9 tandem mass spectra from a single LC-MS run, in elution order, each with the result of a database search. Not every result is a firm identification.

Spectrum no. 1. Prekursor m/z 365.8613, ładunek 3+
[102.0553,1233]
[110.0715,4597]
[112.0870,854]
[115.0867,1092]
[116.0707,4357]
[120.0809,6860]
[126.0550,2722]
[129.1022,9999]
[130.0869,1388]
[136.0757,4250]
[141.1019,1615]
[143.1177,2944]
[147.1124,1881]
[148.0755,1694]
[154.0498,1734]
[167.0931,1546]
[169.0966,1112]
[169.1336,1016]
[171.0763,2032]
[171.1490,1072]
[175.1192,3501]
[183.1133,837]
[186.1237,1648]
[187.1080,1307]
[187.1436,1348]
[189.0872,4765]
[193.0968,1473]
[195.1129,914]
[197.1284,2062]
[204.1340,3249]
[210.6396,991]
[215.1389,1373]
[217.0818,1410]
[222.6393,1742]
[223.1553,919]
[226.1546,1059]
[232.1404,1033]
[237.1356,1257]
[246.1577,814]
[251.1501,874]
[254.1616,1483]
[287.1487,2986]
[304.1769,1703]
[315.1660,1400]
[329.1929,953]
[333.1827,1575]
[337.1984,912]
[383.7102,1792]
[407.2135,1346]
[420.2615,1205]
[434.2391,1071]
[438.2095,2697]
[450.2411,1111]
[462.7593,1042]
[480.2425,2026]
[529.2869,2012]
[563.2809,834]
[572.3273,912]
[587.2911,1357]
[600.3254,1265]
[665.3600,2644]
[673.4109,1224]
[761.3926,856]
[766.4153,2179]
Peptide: SELTGKFE[Carbamidomethyl]K
Estimated confidence: 0.75
Alternatives: something unlisted 0.25
Peak assignments: imm. E at 102.0553; imm. F at 120.0809; y(1)-H2O at 129.1022; y(1)-NH3 at 130.0869; y(1) at 147.1124; y(2)++ at 167.0931; a(2) at 189.0872; b(2) at 217.0818; y(2)-H2O at 315.1660; y(2) at 333.1827; y(6)++ at 383.7102; TGKF internal at 434.2391; y(3) at 480.2425; y(5) at 665.3600; y(6) at 766.4153

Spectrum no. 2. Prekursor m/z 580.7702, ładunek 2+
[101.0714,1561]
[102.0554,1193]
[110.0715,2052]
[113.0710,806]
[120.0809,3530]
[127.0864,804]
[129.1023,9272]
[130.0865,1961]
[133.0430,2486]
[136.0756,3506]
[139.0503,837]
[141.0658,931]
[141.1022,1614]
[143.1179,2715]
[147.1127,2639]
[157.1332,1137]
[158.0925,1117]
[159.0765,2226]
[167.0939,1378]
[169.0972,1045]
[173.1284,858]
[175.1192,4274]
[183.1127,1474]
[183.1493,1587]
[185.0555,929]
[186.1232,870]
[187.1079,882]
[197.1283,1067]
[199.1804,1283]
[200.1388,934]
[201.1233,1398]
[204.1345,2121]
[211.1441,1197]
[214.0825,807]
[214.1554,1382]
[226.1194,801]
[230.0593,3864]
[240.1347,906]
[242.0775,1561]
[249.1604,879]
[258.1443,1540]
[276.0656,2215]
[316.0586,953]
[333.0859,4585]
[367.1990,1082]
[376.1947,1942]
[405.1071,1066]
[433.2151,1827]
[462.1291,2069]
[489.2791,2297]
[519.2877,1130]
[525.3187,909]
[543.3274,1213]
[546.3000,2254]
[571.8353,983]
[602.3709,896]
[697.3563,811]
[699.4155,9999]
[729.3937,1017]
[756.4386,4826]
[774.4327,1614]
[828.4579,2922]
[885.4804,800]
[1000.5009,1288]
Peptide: C[Carbamidomethyl]D[Carbamidomethyl]EPILSNR
Estimated confidence: 0.65
Alternatives: something unlisted 0.35
Peak assignments: imm. E at 102.0554; a(1) at 133.0430; y(1)-NH3 at 158.0925; y(1) at 175.1192; b(2) at 333.0859; y(3) at 376.1947; b(3) at 462.1291; y(4) at 489.2791; y(6) at 699.4155; y(7) at 828.4579; y(8) at 1000.5009

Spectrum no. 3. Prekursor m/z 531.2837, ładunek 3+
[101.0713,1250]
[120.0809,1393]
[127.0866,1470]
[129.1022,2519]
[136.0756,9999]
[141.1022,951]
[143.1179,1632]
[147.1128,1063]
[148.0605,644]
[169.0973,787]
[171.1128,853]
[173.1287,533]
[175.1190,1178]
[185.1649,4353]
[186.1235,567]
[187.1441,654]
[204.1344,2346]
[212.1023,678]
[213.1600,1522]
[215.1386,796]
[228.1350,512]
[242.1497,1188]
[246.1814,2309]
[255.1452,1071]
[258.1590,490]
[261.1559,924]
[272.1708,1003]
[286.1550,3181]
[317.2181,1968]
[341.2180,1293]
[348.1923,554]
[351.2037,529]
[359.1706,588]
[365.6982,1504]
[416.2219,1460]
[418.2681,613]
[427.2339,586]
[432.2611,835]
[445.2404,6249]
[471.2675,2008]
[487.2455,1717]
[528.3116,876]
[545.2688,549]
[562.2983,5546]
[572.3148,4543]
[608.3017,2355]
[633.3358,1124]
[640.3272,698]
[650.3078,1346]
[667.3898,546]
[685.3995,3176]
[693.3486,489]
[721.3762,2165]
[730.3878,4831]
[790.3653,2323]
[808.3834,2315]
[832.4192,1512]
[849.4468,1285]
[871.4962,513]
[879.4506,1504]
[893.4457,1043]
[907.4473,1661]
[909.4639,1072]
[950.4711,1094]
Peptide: [Carbamidomethyl]-RC[Carbamidomethyl]LYASVLTAQPR
Estimated confidence: 0.65
Alternatives: something unlisted 0.35
Peak assignments: imm. Q at 101.0713; imm. Y at 136.0756; y(1) at 175.1190; y(2)-NH3 at 255.1452; y(2) at 272.1708; LYA internal at 348.1923; y(4) at 471.2675; b(3) at 487.2455; y(5) at 572.3148; b(4) at 650.3078; y(6)-H2O at 667.3898; y(6) at 685.3995; b(6)-H2O at 790.3653; b(6) at 808.3834; y(8) at 871.4962; a(7) at 879.4506; b(7) at 907.4473

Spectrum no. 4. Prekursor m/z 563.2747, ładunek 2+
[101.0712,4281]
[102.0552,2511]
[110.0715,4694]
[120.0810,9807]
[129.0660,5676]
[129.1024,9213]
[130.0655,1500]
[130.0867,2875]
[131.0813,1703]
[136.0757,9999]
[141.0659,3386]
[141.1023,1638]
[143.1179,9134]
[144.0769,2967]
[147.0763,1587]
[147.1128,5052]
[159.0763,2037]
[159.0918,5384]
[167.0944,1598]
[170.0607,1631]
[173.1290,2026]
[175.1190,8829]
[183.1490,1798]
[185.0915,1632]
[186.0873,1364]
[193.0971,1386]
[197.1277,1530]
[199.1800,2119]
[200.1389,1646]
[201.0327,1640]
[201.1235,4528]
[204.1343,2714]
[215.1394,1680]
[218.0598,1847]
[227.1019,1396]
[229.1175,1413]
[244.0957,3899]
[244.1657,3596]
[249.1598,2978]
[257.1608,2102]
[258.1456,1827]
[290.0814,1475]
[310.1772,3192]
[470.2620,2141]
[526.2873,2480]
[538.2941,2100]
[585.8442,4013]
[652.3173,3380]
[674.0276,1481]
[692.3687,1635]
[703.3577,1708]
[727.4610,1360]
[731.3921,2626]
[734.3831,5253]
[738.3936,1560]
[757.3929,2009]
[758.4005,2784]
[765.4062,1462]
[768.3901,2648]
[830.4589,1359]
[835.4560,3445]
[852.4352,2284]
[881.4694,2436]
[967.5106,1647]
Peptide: EC[Carbamidomethyl]PSILDYK at M+1
Estimated confidence: 0.70
Alternatives: something unlisted 0.30
Peak assignments: a(1) at 102.0552; y(1)-H2O at 129.1024; y(1)-NH3 at 130.0867; imm. Y at 136.0757; y(1) at 147.1128; b(2) at 290.0814; y(2) at 310.1772; y(4) at 538.2941; y(7) at 835.4560

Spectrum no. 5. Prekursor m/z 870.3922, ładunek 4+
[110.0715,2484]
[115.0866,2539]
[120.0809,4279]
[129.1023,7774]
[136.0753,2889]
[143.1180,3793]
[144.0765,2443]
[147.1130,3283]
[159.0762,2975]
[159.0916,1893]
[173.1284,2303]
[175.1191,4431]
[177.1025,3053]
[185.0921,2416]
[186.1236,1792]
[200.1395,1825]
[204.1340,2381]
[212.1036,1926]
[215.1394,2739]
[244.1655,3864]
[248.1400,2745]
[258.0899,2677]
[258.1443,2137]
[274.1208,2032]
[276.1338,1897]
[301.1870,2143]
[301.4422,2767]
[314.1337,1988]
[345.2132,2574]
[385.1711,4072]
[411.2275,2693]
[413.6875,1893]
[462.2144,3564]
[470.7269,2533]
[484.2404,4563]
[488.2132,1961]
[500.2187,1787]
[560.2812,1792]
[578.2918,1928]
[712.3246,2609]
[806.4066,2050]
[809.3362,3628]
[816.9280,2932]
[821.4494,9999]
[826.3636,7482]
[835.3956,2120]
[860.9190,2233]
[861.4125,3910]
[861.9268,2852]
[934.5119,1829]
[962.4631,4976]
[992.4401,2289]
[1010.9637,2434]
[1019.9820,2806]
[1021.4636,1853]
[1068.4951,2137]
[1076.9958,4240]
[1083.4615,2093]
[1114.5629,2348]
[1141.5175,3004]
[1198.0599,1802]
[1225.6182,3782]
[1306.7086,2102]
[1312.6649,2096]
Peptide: SPEAVNNNPC[Carbamidomethyl]LENN[Deamidated]GGC[Carbamidomethyl]SHLC[Carbamidomethyl]FALPELHTPK at M+1
Estimated confidence: 0.85
Alternatives: something unlisted 0.15
Peak assignments: imm. H at 110.0715; imm. F at 120.0809; y(1)-H2O at 129.1023; y(1) at 147.1130; b(2) at 185.0921; NP internal at 212.1036; y(2) at 244.1655; PC[Carbamidomethyl] internal at 258.0899; C[Carbamidomethyl]L internal at 274.1208; b(3) at 314.1337; y(3) at 345.2132; b(4) at 385.1711; y(7)++ at 411.2275; b(5) at 484.2404; PC[Carbamidomethyl]LE internal at 500.2187; PELHT internal at 578.2918; b(7) at 712.3246; b(8)-NH3 at 809.3362; y(7) at 821.4494; b(8) at 826.3636; y(17)++ at 962.4631; y(18)-H2O++ at 1010.9637; y(18)++ at 1019.9820; y(19)-NH3++ at 1068.4951; y(19)++ at 1076.9958; b(10) at 1083.4615; y(20)++ at 1141.5175; y(21)++ at 1198.0599; y(11) at 1312.6649

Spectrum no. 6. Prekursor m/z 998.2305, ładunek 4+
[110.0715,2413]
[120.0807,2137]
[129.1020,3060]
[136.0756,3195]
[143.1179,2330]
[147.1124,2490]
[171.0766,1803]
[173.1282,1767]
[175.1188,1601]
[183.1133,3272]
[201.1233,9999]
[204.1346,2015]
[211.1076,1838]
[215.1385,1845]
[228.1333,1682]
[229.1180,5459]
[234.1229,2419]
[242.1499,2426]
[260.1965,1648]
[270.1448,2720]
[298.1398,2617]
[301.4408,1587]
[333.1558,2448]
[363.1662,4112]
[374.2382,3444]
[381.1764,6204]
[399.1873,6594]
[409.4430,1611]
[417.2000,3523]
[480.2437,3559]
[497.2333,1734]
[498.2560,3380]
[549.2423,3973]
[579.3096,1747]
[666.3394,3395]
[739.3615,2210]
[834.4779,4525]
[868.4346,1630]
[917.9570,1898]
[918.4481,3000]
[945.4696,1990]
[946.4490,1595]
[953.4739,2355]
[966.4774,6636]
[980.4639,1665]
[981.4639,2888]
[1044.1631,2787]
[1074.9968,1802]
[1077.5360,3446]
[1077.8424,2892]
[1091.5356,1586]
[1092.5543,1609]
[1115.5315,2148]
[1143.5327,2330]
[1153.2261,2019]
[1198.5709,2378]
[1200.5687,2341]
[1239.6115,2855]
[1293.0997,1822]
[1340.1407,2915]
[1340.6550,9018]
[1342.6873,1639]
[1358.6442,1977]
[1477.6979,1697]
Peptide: EVSTVELTSTN[Deamidated]LEWLHGC[Carbamidomethyl]PPPYHTFEEPTYVNLK at M+1
Estimated confidence: 0.55
Alternatives: EVSTVELTSTNLEWLHGC[Carbamidomethyl]PPPYHTFEEPTYVNLK at M+2 0.30
Peak assignments (top candidate): imm. H at 110.0715; imm. F at 120.0807; y(1)-H2O at 129.1020; imm. Y at 136.0756; y(1) at 147.1124; a(2) at 201.1233; b(2)-H2O at 211.1076; LT internal at 215.1385; NL internal at 228.1333; b(2) at 229.1180; y(2) at 260.1965; b(3)-H2O at 298.1398; y(3) at 374.2382; b(4)-H2O at 399.1873; b(4) at 417.2000; b(5)-H2O at 498.2560; YHTF internal at 549.2423; y(12)++ at 739.3615; y(7) at 834.4779; y(15)++ at 917.9570; y(16)++ at 966.4774; y(24)+++ at 981.4639; y(26)+++ at 1044.1631; y(18)++ at 1074.9968; y(27)+++ at 1077.8424; y(9) at 1092.5543; y(28)+++ at 1115.5315; y(19)++ at 1143.5327; y(10) at 1239.6115; y(21)++ at 1293.0997; y(11) at 1340.6550

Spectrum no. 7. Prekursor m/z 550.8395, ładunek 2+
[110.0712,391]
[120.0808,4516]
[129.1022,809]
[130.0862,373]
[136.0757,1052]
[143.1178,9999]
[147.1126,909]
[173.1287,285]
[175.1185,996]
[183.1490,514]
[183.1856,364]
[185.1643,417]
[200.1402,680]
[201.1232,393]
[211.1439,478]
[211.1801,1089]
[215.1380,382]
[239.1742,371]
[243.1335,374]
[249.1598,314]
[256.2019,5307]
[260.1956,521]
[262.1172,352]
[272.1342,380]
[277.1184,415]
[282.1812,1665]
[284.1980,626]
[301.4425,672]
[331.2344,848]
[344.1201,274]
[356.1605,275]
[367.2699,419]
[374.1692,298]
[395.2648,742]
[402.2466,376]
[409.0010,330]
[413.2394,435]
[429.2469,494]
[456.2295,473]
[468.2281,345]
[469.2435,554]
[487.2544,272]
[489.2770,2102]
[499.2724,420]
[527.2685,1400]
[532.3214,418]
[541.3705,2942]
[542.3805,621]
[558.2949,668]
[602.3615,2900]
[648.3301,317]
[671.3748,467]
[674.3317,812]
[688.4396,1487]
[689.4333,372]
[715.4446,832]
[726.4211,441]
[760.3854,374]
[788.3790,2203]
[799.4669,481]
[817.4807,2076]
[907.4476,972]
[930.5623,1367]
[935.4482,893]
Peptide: [Carbamidomethyl]-LLEFPLALK
Estimated confidence: 0.85
Alternatives: something unlisted 0.15
Peak assignments: imm. F at 120.0808; y(1)-H2O at 129.1022; y(1)-NH3 at 130.0862; a(1) at 143.1178; y(1) at 147.1126; PL-CO internal at 183.1490; PL internal at 211.1439; LE-CO internal at 215.1380; LE internal at 243.1335; a(2) at 256.2019; y(2) at 260.1956; EF internal at 277.1184; PLA internal at 282.1812; b(2) at 284.1980; y(3) at 331.2344; EFP-H2O internal at 356.1605; EFP internal at 374.1692; PLAL internal at 395.2648; b(3) at 413.2394; FPLA internal at 429.2469; LEFP internal at 487.2544; y(5) at 541.3705; y(6) at 688.4396; y(7)-H2O at 799.4669; y(7) at 817.4807; y(8) at 930.5623

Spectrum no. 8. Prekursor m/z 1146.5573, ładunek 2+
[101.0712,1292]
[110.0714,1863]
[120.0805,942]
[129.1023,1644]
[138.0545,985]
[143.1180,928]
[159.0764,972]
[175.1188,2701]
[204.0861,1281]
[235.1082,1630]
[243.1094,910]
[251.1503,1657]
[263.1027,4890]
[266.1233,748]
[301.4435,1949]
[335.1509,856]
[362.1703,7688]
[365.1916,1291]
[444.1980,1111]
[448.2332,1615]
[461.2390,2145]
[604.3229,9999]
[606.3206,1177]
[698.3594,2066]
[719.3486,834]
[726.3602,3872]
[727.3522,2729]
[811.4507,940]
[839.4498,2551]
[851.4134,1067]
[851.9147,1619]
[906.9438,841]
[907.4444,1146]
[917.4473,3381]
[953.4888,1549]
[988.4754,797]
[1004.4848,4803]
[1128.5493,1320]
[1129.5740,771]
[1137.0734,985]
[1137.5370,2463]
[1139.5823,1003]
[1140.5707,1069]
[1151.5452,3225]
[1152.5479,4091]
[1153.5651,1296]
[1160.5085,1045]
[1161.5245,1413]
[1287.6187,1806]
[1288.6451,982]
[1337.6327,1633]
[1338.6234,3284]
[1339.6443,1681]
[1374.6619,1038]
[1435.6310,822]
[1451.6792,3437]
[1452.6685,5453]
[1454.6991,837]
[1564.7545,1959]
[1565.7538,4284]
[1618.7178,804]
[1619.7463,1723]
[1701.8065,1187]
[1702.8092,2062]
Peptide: DFVVQHLNWFSPTDGVIC[Carbamidomethyl]R at M+2
Estimated confidence: 0.75
Alternatives: DFVVQHLN[Deamidated]WFSPTDGVIC[Carbamidomethyl]R at M+1 0.25
Peak assignments (top candidate): imm. Q at 101.0712; imm. H at 110.0714; imm. F at 120.0805; y(1) at 175.1188; a(2) at 235.1082; HL internal at 251.1503; b(2) at 263.1027; QH internal at 266.1233; y(2) at 335.1509; b(3) at 362.1703; VQH internal at 365.1916; y(3) at 448.2332; b(4) at 461.2390; y(5) at 604.3229; a(6) at 698.3594; y(6) at 719.3486; b(6) at 726.3602; b(12)-NH3++ at 727.3522; a(7) at 811.4507; b(7) at 839.4498; y(14)++ at 851.4134; y(14)++ 13C at 851.9147; y(8) at 917.4473; b(8) at 953.4888; y(9) at 1004.4848; y(10) at 1151.5452; y(10) 13C at 1152.5479; y(11) at 1337.6327; y(12) at 1451.6792; y(13) at 1564.7545; y(13) 13C at 1565.7538; y(14) at 1701.8065; y(14) 13C at 1702.8092

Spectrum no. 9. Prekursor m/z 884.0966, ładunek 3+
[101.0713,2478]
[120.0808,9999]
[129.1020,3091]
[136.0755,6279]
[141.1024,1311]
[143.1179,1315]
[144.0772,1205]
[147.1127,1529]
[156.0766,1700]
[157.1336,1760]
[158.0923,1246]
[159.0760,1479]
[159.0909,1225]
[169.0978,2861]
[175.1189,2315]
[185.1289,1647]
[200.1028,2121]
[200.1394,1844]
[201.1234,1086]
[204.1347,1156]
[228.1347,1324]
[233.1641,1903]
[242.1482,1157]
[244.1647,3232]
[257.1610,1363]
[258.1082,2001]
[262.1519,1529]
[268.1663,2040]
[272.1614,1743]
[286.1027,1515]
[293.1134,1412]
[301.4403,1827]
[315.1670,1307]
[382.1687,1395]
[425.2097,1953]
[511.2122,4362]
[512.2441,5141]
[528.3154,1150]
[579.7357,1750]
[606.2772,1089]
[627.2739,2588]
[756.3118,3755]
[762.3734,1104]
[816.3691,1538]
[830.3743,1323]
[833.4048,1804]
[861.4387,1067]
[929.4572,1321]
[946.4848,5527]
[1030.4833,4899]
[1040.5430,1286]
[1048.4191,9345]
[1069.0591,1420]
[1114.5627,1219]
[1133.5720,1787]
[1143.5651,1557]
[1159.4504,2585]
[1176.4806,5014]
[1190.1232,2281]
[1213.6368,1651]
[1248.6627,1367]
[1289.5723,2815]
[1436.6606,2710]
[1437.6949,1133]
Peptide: ALYEELNLPAVFLQYEEDSYSR at M+1
Estimated confidence: 0.99
Peak assignments: imm. Q at 101.0713; imm. F at 120.0808; imm. Y at 136.0755; PA-CO internal at 141.1024; a(2) at 157.1336; y(1)-NH3 at 158.0923; PA internal at 169.0978; y(1) at 175.1189; b(2) at 185.1289; LN-CO internal at 200.1394; LN internal at 228.1347; LQ internal at 242.1482; y(2) at 262.1519; PAV internal at 268.1663; YE internal at 293.1134; y(3) at 425.2097; y(4) at 512.2441; PAVFL internal at 528.3154; y(9)-H2O++ at 579.7357; b(5) at 606.2772; y(5) at 627.2739; y(6) at 756.3118; b(7)-NH3 at 816.3691; b(7) at 833.4048; b(8)-NH3 at 929.4572; b(8) at 946.4848; y(8) at 1048.4191; b(10) at 1114.5627; y(9)-NH3 at 1159.4504; y(9) at 1176.4806; b(11) at 1213.6368; y(10) at 1289.5723; y(11) at 1436.6606

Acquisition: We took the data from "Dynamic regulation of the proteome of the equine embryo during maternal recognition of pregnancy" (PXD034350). The sample was sourced from Equus caballus. Embryo samples concentrated on 10K Amicon filters, short SDS-PAGE, in-gel reduction, alkylation, LysC and trypsin digestion; nano-LC on a 50 cm C18 EasySpray column coupled to a Q Exactive HF-X, data-dependent acquisition, MaxQuant analysis. Recorded for this sample: material: embryo (conceptus). The proteins were cleaved with trypsin. MS2 fragmentation method: HCD.